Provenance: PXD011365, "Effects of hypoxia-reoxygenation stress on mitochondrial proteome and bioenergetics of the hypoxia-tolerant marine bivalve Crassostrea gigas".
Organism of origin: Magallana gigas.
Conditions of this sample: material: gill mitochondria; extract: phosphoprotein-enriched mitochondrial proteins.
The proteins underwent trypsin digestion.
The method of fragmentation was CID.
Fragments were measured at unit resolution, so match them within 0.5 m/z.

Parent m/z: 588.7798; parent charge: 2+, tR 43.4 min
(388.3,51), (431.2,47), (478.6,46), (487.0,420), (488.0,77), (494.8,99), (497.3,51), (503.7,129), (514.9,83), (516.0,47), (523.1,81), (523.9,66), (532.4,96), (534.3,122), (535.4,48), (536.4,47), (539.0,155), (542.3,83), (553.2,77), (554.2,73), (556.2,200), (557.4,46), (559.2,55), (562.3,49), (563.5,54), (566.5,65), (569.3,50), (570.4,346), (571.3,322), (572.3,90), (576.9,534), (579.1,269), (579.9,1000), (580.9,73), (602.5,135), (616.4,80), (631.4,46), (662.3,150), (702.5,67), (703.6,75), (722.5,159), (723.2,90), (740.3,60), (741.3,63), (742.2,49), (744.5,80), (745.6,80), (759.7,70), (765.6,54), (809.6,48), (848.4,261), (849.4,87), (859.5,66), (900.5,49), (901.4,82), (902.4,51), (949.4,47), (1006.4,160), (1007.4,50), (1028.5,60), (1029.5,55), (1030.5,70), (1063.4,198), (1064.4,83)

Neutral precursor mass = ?
Multiplying (m/z − 1.00728) by 2 gives a neutral mass of 1175.545 Da.

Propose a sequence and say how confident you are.
IGGTWQEEEK
How sure: secure, 99%
Other contenders: -

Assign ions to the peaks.
mz,ion
534.3,y4
662.3,y5
848.4,y6
949.4,y7
1006.4,y8
503.7,y8++
1063.4,y9
532.4,y9++
901.4,b8
1030.5,b9
494.8,y8-H2O++
497.3,b5-H2O
579.9,precursor-H2O++
535.4,y4 isotope
849.4,y6 isotope
902.4,b8 isotope
1007.4,y8 isotope
1064.4,y9 isotope